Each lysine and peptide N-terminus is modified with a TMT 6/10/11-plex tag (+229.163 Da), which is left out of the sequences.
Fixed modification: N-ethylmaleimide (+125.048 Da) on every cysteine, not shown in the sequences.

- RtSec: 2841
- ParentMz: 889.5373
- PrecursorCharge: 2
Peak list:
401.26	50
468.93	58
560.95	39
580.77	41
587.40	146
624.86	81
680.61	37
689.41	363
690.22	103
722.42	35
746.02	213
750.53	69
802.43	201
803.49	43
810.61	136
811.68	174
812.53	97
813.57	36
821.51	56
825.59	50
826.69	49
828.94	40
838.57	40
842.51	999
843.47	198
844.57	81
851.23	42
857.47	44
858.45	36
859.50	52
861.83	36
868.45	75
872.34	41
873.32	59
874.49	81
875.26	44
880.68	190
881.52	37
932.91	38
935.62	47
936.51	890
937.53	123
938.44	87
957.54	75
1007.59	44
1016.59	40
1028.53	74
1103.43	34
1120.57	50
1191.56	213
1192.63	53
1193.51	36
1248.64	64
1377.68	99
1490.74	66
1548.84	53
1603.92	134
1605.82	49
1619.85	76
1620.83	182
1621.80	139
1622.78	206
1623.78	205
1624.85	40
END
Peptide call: KYADALQEIIR (almost certain)
Calculated mass: 1777.0504 Da
Share of listed intensity explained: 62%
Protein: Sulfide:quinone oxidoreductase, mitochondrial (Sqor, Q9R112)
Protein's organism: Mus musculus
Order not shown by the fragments: none
Explained peaks: 401.26: y3; 587.40: b1; 624.86: b7²⁺; 689.41: b8²⁺; 722.42: a2; 746.02: b9²⁺; 750.53: b2; 802.43: b10²⁺; 821.51: b3; 842.51: y7; 843.47: y7 iso1; 880.68: parent-H2O²⁺; 936.51: b4; 937.53: b4 iso1; 957.54: y8; 1007.59: b5; 1028.53: y9; 1120.57: b6; 1191.56: y10; 1192.63: y10 iso1; 1248.64: b7; 1377.68: b8; 1490.74: b9; 1603.92: b10

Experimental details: Biological source: Mus musculus. Digestion: trypsin. Instrument = LTQ Orbitrap Velos; fragmentation = CID. Fragment masses are of low resolution, good to about 0.5 m/z.